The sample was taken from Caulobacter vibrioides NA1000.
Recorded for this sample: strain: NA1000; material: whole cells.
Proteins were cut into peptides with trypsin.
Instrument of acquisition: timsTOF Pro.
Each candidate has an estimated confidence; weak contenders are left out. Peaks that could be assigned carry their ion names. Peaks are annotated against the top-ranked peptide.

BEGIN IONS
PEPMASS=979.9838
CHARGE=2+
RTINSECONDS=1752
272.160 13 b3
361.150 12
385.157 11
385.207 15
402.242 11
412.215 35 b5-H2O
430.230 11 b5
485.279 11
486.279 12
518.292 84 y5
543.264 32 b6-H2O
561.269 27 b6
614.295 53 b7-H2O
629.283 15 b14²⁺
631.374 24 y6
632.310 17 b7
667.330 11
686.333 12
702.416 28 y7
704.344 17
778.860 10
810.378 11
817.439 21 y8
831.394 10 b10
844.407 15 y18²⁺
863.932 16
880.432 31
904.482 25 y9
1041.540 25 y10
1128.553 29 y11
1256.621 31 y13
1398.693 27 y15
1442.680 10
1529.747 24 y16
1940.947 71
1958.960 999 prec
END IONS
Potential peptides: {"SLAASMAAGASHSDAIGQVSK": 0.99}
Modified residues: none | Theoretical neutral mass: 1957.9527 Da | Mass error: +0.2 ppm | Precursor neutral mass: 1957.953 Da | Residues the ladder does not order: S1-A3, A4-S5, G9-A10, G17-K21